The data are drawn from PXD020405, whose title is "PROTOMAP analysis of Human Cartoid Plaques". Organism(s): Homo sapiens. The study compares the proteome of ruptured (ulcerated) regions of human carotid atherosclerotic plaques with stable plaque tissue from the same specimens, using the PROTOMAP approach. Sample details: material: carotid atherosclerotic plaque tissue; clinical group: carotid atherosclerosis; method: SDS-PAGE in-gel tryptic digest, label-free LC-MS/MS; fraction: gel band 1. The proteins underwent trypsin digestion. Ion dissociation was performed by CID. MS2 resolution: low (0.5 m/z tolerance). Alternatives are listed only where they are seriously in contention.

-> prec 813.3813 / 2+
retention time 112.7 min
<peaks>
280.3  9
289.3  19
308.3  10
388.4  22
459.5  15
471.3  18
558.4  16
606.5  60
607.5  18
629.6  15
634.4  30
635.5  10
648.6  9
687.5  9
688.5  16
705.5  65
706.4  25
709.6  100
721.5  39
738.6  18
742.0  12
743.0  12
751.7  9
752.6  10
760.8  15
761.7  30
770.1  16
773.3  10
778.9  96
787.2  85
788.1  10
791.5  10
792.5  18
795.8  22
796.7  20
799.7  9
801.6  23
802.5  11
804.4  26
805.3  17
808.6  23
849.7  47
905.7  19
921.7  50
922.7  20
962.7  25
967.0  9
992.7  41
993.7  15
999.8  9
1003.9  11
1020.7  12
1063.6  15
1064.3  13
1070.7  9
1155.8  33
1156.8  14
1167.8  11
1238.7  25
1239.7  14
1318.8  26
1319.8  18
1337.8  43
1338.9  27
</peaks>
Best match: [Carbamidomethyl]-SYYYAISDFAVGGR
Estimated probability: 70%
Alternatives: something unlisted 30%
Precursor neutral mass: 1624.748 Da
Assignments:
289.3,y3
388.4,y4
459.5,y5
606.5,y6
721.5,y7
808.6,y8
921.7,y9
992.7,y10
1155.8,y11
1318.8,y12
308.3,b2
471.3,b3
634.4,b4
705.5,b5
905.7,b7
1020.7,b8
1167.8,b9
1238.7,b10
1337.8,b11
687.5,b5-H2O
280.3,a2
607.5,y6 isotope
635.5,b4 isotope
706.4,b5 isotope
922.7,y9 isotope
993.7,y10 isotope
1156.8,y11 isotope
1239.7,b10 isotope
1319.8,y12 isotope
1338.9,b11 isotope